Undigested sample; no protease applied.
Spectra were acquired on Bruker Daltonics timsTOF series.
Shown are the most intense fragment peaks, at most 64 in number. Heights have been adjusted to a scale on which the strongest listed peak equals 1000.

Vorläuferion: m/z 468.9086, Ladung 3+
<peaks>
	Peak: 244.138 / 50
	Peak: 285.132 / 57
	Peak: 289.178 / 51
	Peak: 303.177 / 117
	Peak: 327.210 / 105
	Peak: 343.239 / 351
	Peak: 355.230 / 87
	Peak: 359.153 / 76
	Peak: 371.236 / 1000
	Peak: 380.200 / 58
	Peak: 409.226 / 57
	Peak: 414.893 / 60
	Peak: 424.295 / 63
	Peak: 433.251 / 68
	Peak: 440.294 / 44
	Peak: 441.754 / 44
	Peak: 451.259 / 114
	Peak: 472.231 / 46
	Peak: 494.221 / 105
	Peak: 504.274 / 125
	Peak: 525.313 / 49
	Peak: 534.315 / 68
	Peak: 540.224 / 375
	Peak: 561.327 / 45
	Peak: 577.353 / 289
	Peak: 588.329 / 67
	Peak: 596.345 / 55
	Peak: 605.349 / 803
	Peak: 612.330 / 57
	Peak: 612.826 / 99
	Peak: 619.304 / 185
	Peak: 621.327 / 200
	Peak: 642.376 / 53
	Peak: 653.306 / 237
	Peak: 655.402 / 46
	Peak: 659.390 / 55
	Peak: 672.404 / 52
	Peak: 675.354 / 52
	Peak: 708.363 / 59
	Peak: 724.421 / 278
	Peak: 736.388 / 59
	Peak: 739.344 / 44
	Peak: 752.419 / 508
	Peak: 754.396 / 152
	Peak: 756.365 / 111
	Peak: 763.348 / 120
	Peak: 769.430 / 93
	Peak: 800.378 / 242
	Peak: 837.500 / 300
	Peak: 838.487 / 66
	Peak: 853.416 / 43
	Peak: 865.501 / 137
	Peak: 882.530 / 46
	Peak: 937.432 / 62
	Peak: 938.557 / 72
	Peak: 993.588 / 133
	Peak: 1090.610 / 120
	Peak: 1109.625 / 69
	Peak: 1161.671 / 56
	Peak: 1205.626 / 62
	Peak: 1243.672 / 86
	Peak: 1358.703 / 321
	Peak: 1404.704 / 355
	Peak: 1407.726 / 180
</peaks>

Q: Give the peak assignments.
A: 285.132 int. HF; 303.177 b5^2+; 343.239 a3; 359.153 int. KDD; 371.236 b3; 433.251 b7^2+; 451.259 b4-NH3; 472.231 int. IKDD; 504.274 int. FIKD; 540.224 y4; 577.353 a5; 588.329 b5-NH3; 605.349 b5; 612.330 b10^2+; 653.306 y5; 724.421 a6; 752.419 b6; 800.378 y6; 837.500 a7; 865.501 b7; 937.432 y7; 993.588 b8; 1090.610 b9-H2O; 1205.626 b10-H2O; 1404.704 p

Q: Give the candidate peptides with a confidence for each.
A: {"RTLPHFIKDDY": "99%"}

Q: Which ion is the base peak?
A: It is b3 at m/z 371.236: the first 3 residues (RTL), charge 1+.

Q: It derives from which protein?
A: DNA-directed RNA polymerase II subunit RPB1 (POLR2A, P24928), residues 805 to 815.

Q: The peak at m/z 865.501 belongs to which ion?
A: m/z 865.501 is assigned as b7, that is, the first 7 residues (RTLPHFI), charge 1+.